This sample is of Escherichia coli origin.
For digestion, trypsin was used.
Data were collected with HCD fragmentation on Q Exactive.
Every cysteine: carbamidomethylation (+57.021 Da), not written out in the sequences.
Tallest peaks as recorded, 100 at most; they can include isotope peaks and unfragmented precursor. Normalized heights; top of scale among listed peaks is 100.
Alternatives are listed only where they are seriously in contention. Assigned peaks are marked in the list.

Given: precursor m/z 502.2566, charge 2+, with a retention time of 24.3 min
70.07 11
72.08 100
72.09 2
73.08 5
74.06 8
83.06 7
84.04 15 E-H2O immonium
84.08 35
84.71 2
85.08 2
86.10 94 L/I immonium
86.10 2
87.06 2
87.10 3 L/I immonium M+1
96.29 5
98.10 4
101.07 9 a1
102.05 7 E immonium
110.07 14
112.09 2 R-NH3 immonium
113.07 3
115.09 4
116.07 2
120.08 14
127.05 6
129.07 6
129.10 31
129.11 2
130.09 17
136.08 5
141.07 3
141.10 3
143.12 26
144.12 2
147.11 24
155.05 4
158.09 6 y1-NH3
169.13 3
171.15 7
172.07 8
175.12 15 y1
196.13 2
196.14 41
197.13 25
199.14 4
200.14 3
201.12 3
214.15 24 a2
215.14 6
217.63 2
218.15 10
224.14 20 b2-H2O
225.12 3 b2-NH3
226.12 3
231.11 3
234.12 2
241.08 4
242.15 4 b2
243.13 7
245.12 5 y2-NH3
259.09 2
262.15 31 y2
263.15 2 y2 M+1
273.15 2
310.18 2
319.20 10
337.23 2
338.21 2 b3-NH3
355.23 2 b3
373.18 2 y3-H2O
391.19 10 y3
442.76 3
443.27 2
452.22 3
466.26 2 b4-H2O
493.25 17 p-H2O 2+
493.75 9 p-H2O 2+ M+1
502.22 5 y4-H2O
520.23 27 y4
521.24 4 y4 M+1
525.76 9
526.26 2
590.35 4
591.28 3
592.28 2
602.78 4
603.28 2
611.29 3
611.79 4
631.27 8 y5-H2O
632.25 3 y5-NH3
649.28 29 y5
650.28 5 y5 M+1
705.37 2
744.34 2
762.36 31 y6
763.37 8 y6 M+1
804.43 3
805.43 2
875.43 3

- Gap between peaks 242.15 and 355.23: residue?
  The residue mass of leucine or isoleucine (L/I) is 113.08, which matches the gap of 113.08.

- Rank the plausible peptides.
  QLLEEESR - 99%

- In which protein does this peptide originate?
  Inner membrane protein YqjE (yqjE, P64586), residues 125 to 132.

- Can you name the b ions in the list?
  b2 and b3.